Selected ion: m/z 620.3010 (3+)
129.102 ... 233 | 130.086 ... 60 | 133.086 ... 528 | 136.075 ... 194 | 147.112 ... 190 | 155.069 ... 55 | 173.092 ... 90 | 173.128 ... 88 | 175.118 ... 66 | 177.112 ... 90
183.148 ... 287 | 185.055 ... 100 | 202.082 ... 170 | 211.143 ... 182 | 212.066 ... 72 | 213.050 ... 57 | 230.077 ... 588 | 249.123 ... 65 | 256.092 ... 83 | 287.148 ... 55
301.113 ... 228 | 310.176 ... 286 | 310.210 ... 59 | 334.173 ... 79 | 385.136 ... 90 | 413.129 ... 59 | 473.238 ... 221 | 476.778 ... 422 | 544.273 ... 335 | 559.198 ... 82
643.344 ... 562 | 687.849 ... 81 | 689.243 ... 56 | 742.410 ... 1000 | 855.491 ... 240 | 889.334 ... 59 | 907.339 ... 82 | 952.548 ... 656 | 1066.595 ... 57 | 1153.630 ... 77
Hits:
1. DNAEEFSNPLVVAYYK [0.99]
Chemical formula: C85H123N19O28; Monoisotopic mass: 1857.8785 Da; Error: +1.4 ppm; Observed mass: 1857.881 Da; Order taken from the database: D1-N2
Fragment matches: y1-H2O+ at 129.10, y1-NH3+ at 130.09, immonium Y at 136.08, y1+ at 147.11, internal PL-CO at 183.15, a2+ at 202.08, internal PL at 211.14, b2-H2O+ at 212.07, b2-NH3+ at 213.05, b2+ at 230.08, b3+ at 301.11, y2+ at 310.18, internal PLV at 310.21, internal VAY at 334.17, b4-NH3+ at 413.13, y3+ at 473.24, y8++ at 476.78, y4+ at 544.27, b5+ at 559.20, y5+ at 643.34, b6-NH3+ at 689.24, y6+ at 742.41, y7+ at 855.49, b8-H2O+ at 889.33, b8+ at 907.34, y8+ at 952.55, y9+ at 1066.60, y10+ at 1153.63

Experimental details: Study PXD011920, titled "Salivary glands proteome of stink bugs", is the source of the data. The sample: material: salivary glands (mature females); extract: soluble protein, trypsin digest. Proteolysis was carried out with trypsin. The measurements were made on Q Exactive Plus.